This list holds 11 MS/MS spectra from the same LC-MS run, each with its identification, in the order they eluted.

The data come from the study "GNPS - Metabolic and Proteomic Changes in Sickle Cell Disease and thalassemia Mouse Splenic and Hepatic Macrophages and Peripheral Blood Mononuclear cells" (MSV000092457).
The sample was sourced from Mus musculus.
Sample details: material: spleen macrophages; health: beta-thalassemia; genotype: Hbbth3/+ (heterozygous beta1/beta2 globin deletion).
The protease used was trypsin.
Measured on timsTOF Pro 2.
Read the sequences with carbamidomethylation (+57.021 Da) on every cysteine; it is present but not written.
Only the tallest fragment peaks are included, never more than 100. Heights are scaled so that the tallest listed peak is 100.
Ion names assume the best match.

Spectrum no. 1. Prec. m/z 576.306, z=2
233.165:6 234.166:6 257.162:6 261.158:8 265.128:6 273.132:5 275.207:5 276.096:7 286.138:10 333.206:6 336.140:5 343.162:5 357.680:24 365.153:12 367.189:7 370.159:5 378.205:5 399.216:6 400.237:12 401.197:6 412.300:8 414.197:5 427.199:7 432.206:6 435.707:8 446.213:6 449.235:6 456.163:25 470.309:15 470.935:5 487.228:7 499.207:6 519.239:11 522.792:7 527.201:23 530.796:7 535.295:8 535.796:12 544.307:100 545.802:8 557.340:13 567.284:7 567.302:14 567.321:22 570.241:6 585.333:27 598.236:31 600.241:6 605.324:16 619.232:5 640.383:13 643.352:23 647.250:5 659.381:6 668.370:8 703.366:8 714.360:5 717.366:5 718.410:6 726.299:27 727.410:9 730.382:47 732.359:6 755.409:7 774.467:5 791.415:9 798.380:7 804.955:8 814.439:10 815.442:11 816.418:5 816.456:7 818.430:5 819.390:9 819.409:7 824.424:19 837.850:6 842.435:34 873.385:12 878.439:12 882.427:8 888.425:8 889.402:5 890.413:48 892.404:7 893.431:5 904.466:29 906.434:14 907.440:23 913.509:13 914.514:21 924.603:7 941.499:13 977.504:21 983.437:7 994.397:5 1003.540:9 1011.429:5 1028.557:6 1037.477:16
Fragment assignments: 544.307 (parent-CH4SO(2+)); 842.435 (b8-CH4SO); 585.333 (b5); 357.680 (b6-H2O(2+)); 567.321 (b5-H2O); 977.504 (y9-H2O); 906.434 (b8); 567.302 (parent-H2O(2+)); 557.340 (a5); 878.439 (a8); 888.425 (b8-H2O); 668.370 (b6-CH4SO); 882.427 (y8); 755.409 (b7-CH4SO); 819.409 (b7); 567.284 (y5); 401.197 (b7-H2O(2+)); 732.359 (b6); 818.430 (y8-CH4SO); 714.360 (b6-H2O); 889.402 (b8-NH3)
Ranking:
1. RIEVSM[Oxidation]SSVK | fairly confident
Elemental formula: C47H86N14O17S | Residues whose order the peaks leave open: R1-I2, E3-S5, V9-K10
Probably mixed in: HGTCAAQVDALNSEKK, charge 3, m/z 576.95; its peaks: 275.207 (y2); 527.201 (b5); 605.324 (y5); 718.410 (y6); 726.299 (b7); 1003.540 (y9); 1011.429 (b10)

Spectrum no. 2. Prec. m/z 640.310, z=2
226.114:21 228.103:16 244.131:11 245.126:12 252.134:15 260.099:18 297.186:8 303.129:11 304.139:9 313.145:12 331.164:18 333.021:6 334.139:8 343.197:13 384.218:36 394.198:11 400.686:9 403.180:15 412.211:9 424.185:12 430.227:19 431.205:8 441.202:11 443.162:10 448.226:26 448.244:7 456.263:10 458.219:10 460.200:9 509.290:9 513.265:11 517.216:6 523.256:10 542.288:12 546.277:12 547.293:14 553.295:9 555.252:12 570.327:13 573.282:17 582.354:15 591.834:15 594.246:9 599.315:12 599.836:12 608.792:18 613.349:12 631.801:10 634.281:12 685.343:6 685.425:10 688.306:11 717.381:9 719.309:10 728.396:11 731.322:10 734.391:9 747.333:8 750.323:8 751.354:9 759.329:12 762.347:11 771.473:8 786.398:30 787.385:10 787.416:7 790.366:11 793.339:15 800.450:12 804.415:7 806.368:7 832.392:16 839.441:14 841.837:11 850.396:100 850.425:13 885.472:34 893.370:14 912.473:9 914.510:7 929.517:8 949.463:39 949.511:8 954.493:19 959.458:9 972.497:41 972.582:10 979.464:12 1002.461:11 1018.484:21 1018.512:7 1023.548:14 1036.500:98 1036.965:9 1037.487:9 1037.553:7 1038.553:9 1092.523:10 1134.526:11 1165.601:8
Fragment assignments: 850.396 (y8); 1036.500 (y10); 972.497 (y10-CH4SO); 949.463 (y9); 885.472 (y9-CH4SO); 786.398 (y8-CH4SO); 448.226 (y4); 1018.484 (y10-H2O); 226.114 (b2-H2O); 430.227 (b4); 331.164 (b3); 832.392 (b8); 403.180 (internal-SVTD); 547.293 (y5); 570.327 (y6-CH4SO); 313.145 (b3-H2O); 513.265 (b5-H2O); 244.131 (b2); 631.801 (parent-NH3(2+)); 412.211 (b4-H2O); 804.415 (a8)
Ranking:
1. DKSVTDSVM[Oxidation]GPK | fairly confident
Elemental formula: C52H90N14O21S | Residues whose order the peaks leave open: D1-K2, T5-S7, M9-K12

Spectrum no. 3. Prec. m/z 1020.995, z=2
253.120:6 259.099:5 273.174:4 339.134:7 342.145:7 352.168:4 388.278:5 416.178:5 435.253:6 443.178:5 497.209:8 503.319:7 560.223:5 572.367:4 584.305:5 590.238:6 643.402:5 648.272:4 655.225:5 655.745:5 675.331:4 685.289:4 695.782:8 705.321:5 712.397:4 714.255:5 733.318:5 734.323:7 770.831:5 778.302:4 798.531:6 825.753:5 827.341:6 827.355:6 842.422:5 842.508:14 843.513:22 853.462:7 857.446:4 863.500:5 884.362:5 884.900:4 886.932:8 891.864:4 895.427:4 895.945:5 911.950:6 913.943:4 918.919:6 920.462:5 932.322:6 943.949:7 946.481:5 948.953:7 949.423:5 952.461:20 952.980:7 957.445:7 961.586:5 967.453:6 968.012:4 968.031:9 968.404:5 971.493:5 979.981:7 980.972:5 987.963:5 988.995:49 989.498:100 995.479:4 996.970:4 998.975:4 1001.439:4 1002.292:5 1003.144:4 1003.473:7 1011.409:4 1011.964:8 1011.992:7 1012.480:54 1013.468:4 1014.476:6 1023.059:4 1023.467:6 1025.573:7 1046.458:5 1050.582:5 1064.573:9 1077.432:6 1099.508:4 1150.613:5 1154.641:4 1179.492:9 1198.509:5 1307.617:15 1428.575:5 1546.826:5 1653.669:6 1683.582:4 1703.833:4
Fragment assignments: 989.498 (parent-CH4SO(2+) isotope); 1012.480 (parent-NH3(2+)); 988.995 (parent-CH4SO(2+)); 952.461 (y16(2+)); 1179.492 (b10); 497.209 (b5); 886.932 (y15-NH3(2+)); 1025.573 (y8); 943.949 (y16-NH3(2+)); 1011.992 (parent-H2O(2+)); 503.319 (y4); 827.355 (b14(2+)); 1653.669 (b14); 590.238 (b10(2+)); 920.462 (y16-CH4SO(2+)); 895.427 (y15(2+))
Ranking:
1. HNSGTYNNQYM[Oxidation]VLDLKK | fairly confident
Elemental formula: C88H137N25O29S | Residues whose order the peaks leave open: S3-T5, Y6-Q9, M11-L13, L15-K17

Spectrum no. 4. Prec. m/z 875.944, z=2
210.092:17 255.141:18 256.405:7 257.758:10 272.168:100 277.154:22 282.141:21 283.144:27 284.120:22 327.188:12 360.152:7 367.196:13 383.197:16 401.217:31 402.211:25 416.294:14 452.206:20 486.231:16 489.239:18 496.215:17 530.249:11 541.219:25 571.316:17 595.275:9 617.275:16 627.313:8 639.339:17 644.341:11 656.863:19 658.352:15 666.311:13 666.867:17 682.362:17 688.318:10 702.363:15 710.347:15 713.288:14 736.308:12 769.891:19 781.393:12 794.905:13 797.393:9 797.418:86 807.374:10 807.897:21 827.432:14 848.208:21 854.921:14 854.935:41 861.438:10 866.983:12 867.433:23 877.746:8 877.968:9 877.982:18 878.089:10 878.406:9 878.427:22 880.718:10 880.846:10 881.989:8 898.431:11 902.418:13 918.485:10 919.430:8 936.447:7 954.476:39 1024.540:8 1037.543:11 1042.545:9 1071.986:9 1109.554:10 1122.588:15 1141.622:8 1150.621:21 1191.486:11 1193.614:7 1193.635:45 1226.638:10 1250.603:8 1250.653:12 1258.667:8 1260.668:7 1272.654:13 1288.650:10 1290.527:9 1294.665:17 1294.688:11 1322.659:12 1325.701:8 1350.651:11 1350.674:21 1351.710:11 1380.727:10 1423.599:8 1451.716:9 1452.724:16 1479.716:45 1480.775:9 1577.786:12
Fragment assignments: 272.168 (y2); 797.418 (y7); 1479.716 (b13); 1193.635 (y11-NH3); 954.476 (b8); 401.217 (y3); 283.144 (a2); 541.219 (b4); 867.433 (parent-NH3(2+)); 1350.674 (b12); 255.141 (y2-NH3); 1294.665 (y12-NH3); 682.362 (y6-H2O); 383.197 (y3-H2O); 1452.724 (a13 isotope); 1122.588 (y10-NH3); 530.249 (y4); 1451.716 (a13); 936.447 (b8-H2O)
Ranking:
1. YFETAVSRPGLEEPR | fairly confident
Elemental formula: C78H119N21O25 | Residues whose order the peaks leave open: Y1-T4, A5-R8, P9-L11, P14-R15

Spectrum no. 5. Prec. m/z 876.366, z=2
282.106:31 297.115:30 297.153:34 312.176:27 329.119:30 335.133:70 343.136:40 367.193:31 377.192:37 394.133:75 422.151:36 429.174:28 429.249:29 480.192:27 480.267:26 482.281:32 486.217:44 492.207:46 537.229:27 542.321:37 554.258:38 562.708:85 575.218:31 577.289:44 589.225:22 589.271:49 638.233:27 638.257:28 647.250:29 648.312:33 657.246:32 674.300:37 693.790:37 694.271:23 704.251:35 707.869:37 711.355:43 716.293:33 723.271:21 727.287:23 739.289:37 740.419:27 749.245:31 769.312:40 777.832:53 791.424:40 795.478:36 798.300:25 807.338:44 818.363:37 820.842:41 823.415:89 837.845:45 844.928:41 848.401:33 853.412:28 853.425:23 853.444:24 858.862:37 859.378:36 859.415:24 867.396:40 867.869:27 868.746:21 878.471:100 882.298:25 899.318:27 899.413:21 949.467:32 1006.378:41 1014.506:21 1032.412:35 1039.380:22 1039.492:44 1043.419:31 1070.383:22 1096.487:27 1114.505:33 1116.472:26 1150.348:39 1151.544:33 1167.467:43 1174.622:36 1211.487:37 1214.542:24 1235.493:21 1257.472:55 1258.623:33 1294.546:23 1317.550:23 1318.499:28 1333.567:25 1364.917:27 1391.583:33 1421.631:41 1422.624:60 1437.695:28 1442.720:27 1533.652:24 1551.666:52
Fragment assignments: 1422.624 (y12 isotope); 577.289 (y5-NH3); 1421.631 (y12); 674.300 (y11-NH3(2+)); 739.289 (b7); 1114.505 (y9); 367.193 (y3); 867.869 (parent-NH3(2+)); 899.318 (b8); 1096.487 (y9-H2O); 638.233 (b6); 882.298 (b8-NH3); 1533.652 (y13-NH3); 853.425 (y7)
Ranking:
1. NSEGSYTCVCNLGYK | fairly confident
Elemental formula: C72H110N20O27S2 | Residues whose order the peaks leave open: N1-E3, G4-Y6, V9-L12, G13-K15

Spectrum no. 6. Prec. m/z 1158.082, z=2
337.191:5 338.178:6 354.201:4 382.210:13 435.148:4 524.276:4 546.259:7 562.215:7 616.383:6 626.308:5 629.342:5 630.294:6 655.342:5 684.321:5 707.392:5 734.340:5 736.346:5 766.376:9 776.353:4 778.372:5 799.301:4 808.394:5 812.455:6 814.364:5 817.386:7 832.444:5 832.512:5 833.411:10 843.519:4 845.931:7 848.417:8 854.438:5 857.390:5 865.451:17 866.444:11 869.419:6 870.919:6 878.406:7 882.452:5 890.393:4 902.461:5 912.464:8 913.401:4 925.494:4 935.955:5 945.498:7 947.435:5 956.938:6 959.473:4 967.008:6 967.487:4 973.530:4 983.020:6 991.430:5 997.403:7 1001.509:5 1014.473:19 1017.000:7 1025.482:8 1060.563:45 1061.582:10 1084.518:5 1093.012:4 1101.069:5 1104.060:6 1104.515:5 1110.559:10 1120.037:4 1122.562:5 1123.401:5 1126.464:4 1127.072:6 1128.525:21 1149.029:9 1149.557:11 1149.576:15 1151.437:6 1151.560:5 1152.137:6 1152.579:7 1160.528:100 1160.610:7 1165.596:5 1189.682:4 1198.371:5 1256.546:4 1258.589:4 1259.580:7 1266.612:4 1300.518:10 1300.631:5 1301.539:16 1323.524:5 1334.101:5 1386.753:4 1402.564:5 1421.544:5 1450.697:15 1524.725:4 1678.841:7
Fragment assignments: 865.451 (b9); 1450.697 (y12); 382.210 (b5); 1149.557 (parent-NH3(2+)); 848.417 (b9-NH3); 945.498 (b10-NH3); 1017.000 (y17(2+)); 546.259 (y4); 1152.579 (y9); 1101.069 (y19(2+)); 967.487 (y16(2+)); 1266.612 (y10)
Ranking:
1. GGPAVQQNIPSNLLQDHENQR | fairly confident
Elemental formula: C96H155N33O34 | Residues whose order the peaks leave open: P3-A4, Q6-I9, P10-S11, L13-H17, E18-R21

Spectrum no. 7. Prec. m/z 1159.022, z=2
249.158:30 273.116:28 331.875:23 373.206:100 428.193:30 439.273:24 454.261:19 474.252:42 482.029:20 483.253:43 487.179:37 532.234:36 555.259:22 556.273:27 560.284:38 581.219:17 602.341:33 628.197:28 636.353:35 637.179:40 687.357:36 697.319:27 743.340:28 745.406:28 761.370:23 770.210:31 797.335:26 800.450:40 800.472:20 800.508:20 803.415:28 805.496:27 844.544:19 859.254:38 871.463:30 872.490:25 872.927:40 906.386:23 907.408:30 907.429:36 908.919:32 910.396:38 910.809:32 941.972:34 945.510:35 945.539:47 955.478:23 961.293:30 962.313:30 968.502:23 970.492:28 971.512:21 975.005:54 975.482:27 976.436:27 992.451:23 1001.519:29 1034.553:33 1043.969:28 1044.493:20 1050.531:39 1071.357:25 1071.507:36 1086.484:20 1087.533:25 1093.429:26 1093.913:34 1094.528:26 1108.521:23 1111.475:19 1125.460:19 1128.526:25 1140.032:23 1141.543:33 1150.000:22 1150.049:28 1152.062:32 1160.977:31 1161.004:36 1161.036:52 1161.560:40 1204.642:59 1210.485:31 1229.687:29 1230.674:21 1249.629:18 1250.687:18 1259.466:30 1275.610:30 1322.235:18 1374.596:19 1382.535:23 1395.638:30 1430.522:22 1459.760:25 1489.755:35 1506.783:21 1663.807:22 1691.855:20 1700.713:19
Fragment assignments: 373.206 (y3); 474.252 (y4); 800.450 (y7); 859.254 (b7); 687.357 (y6); 770.210 (b6-H2O); 1229.687 (y12); 628.197 (b5); 975.482 (y18-H2O(2+)); 1071.357 (b9-NH3); 1382.535 (b13-CH4SO); 1150.000 (parent-H2O(2+))
Ranking:
1. DSM[Oxidation]DYCATQGSTLAIVNTPEK | fairly confident
Elemental formula: C95H153N25O38S2 | Residues whose order the peaks leave open: D1-Y5, C6-A7, T8-Q9, G10-A14, V16-N17, P19-K21

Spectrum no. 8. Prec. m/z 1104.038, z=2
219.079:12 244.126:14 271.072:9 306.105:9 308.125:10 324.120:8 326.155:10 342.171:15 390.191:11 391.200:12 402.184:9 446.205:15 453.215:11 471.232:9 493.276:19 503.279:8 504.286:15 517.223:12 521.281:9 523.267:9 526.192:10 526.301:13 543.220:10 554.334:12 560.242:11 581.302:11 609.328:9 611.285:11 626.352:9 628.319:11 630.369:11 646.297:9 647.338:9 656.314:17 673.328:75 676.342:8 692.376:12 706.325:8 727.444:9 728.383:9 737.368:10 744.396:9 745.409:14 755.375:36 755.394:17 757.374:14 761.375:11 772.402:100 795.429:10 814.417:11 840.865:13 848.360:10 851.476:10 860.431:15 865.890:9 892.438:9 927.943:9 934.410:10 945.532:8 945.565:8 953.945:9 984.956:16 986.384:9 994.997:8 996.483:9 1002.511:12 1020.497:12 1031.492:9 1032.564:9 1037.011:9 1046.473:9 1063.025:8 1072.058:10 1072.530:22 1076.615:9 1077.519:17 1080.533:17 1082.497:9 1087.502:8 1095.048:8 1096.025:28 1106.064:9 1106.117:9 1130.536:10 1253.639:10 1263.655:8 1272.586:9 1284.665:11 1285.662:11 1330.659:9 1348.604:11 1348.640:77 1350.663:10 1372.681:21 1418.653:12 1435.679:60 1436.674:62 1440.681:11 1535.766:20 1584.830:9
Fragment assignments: 772.402 (b7); 1348.640 (y12); 673.328 (b6); 1436.674 (y13 isotope); 1435.679 (y13); 755.375 (b7-NH3); 1077.519 (y9); 656.314 (b6-NH3); 446.205 (b4); 244.126 (y2-NH3); 745.409 (y6); 1020.497 (y8); 1418.653 (y13-NH3); 219.079 (b2); 390.191 (y3); 560.242 (b5); 543.220 (b5-NH3); 1130.536 (b11); 795.429 (b8-CH4SO); 892.438 (y7); 609.328 (b6-CH4SO); 728.383 (y6-NH3); 503.279 (y4); 994.997 (y18(2+))
Ranking:
1. AM[Oxidation]LNNLVSPSSGQM[Oxidation]ELLENK | confident
Elemental formula: C91H155N25O34S2 | Residues whose order the peaks leave open: A1-M2, L3-N4, P9-S11, E15-L16, E18-K20

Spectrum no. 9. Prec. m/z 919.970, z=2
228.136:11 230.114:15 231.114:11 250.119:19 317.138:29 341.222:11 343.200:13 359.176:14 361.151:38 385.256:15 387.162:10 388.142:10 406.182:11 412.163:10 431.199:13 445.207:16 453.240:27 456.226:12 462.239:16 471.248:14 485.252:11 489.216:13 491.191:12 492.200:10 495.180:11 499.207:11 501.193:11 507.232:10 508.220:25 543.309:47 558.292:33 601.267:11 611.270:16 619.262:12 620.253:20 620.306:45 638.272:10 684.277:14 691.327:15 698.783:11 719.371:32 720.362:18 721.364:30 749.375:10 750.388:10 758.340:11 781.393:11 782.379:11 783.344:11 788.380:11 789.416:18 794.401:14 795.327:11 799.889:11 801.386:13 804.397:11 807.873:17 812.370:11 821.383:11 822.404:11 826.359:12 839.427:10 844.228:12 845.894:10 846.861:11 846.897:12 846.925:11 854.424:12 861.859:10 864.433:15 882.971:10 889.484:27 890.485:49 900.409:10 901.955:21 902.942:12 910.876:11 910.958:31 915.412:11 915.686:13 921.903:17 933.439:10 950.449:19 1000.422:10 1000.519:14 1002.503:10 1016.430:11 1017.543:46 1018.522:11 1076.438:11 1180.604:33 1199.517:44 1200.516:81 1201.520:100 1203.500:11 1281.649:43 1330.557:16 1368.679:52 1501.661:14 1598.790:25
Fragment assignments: 1368.679 (y12); 1017.543 (y9); 620.306 (y5); 1281.649 (y11); 558.292 (b5); 1180.604 (y10); 719.371 (y6); 910.958 (parent-H2O(2+)); 453.240 (b4-H2O); 889.484 (y8); 950.449 (b8); 445.207 (internal-QTQS); 471.248 (b4); 794.401 (a7); 359.176 (internal-CVV); 1000.519 (y9-NH3); 343.200 (b3); 854.424 (y15-H2O(2+)); 804.397 (b7-H2O); 822.404 (b7); 933.439 (b8-NH3)
Ranking:
1. LQTQSTYQGIVDCVVK | confident
Elemental formula: C79H131N21O27S | Residues whose order the peaks leave open: L1-T3, G9-I10, D12-K16

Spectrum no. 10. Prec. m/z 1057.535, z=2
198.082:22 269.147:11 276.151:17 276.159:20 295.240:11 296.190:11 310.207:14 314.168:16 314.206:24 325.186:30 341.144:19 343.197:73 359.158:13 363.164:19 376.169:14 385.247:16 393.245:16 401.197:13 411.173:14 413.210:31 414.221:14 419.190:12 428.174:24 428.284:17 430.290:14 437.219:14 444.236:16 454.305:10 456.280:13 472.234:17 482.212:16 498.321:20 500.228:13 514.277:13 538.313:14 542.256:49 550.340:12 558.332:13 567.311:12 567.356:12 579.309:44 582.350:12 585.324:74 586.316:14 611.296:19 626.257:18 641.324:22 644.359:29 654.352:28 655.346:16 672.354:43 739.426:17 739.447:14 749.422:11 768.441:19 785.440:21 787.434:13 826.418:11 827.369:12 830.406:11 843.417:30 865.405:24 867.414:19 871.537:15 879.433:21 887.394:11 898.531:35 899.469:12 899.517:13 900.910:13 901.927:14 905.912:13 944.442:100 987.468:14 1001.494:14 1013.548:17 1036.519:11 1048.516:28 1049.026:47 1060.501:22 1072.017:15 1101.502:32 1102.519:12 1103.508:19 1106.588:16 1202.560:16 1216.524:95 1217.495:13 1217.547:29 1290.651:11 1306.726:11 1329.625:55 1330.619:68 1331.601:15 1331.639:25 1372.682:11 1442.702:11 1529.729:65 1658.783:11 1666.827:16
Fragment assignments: 944.442 (y17(2+)); 1216.524 (y10); 585.324 (b6); 343.197 (internal-LSAA); 1330.619 (y11 isotope); 1529.729 (y13); 1329.625 (y11); 542.256 (y4); 1049.026 (parent-NH3(2+)); 672.354 (b7); 898.531 (b9); 1101.502 (y9); 413.210 (y3); 843.417 (y7); 644.359 (a7); 654.352 (b7-H2O); 1048.516 (parent-H2O(2+)); 314.206 (b3); 865.405 (y15(2+)); 641.324 (y5); 785.440 (b8); 276.159 (y2); 1013.548 (b10); 428.284 (a5); 385.247 (b4); 456.280 (b5); 359.158 (internal-SAAE); 567.311 (b6-H2O); 1658.783 (y14); 1372.682 (b13); 1442.702 (y12)
Ranking:
1. LLSAAESLLDEETTVEHEK | confident
Elemental formula: C90H148N22O36 | Residues whose order the peaks leave open: E18-K19

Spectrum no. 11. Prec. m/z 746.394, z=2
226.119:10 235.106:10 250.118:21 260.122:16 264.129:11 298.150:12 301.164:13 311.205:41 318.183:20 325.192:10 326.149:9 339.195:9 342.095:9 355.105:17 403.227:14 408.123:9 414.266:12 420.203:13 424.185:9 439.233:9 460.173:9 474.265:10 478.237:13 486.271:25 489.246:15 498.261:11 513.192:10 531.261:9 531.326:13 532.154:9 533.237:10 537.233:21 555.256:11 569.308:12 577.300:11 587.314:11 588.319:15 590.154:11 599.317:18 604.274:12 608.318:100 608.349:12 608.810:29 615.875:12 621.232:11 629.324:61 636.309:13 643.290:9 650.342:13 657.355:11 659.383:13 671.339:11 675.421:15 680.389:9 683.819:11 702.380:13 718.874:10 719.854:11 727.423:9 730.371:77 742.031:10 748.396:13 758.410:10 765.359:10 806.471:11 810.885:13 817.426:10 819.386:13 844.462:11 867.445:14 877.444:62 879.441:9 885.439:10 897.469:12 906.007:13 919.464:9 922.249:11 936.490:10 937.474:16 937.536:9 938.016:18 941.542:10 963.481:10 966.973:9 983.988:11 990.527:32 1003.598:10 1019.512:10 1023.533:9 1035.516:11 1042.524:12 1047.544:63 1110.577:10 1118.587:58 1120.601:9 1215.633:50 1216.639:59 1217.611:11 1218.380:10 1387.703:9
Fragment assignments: 608.318 (y11(2+)); 730.371 (y6); 1047.544 (y9); 877.444 (y7); 629.324 (y5); 1216.639 (y11 isotope); 1118.587 (y10); 1215.633 (y11); 990.527 (y8); 486.271 (internal-PAGLF); 318.183 (internal-GLF); 599.317 (y11-H2O(2+)); 403.227 (y3); 587.314 (internal-PAGLFT); 226.119 (internal-PAG); 439.233 (y7(2+))
Ranking:
1. IYPAGLFTPELDR | confident
Elemental formula: C70H106N16O20 | Residues whose order the peaks leave open: I1-Y2, P9-E10, L11-R13